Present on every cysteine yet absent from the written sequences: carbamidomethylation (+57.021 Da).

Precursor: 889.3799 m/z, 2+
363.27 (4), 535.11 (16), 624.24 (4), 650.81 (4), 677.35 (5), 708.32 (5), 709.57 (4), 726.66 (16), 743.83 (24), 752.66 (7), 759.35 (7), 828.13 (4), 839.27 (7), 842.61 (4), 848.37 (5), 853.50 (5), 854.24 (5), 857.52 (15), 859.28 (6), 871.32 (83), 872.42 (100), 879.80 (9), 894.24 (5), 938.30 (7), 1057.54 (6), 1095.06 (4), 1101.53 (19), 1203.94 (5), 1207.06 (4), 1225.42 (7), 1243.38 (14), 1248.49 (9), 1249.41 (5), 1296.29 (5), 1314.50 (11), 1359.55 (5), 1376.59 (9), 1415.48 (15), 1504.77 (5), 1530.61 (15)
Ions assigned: y3 (363.27); y5 (535.11); y9 (938.30); y10 (1101.53); y11 (1248.49); y12 (1376.59); y13 (1504.77); b5 (677.35); b8 (1057.54); b10 (1243.38); b11 (1314.50); b12 (1415.48); b13 (1530.61); y12-NH3 (1359.55); y13-H2O++ (743.83); b10-H2O (1225.42); b11-H2O (1296.29); y11 isotope (1249.41)
Peptide: SWQQM[Oxidation]YGCSVATDTK [firm]
Modifications: oxidation on M5 | Molecular formula: C74H112N20O27S2 | Calculated mass: 1776.7447 Da | Share of listed intensity explained: 37% | Backbone bonds with an ion: 10 of 14 | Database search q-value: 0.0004 | Protein: R-phenyllactate dehydratase beta subunit (fldC, A0A136WEH2) | Neutral mass: 1776.745 Da

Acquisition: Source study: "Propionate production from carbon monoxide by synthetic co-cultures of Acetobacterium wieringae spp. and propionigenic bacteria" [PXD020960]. Species in the dataset: Acetobacterium wieringae and Anaerotignum neopropionicum DSM 3847. The sample: strain: Acetobacterium wieringae strain JM + Anaerotignum neopropionicum DSM 3847; material: cell pellet; treatment: carbon monoxide with 20 mM acetate; medium: basal medium with 1 mM formate, 0.1 g/L yeast extract, 20 mM acetate, CO/N2/CO2 (50:30:20) headspace; time: day 15; extract: SDS lysate, in-gel trypsin digest; fraction: gel slice 2. The protease here was trypsin. Spectra were recorded on LTQ Orbitrap using CID fragmentation. Fragment masses are of low resolution, good to about 0.5 m/z.